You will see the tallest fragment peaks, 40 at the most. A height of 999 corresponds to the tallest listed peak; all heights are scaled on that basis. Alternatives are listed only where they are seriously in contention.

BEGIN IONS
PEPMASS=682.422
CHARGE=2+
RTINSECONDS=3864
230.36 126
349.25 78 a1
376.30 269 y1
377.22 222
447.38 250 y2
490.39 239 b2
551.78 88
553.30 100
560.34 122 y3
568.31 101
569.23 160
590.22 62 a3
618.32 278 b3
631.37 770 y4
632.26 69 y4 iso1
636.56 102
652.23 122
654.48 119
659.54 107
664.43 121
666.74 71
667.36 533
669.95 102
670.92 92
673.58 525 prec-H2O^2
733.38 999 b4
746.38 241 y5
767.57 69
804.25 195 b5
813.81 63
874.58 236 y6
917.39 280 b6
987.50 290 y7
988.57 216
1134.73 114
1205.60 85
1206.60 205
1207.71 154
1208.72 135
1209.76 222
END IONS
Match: [+229.1629]-FLQDALAK[+229.1629]
Estimated confidence: 0.99
Monoisotopic mass: 1362.8277 Da
Intensity explained: 59%
Cleavages seen: 7 of 7
Taxon: Mus musculus
Measured neutral mass: 1362.829 Da

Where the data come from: The study's record names Homo sapiens and Mus musculus. Sample details: material: sorted blood reticulocytes; method: TMT multiplexed, SPS-MS3 with FAIMS; fraction: BPRP fraction 04. Enzyme: trypsin. Fragmentation type: CID. Fragment tolerance: 0.5 m/z.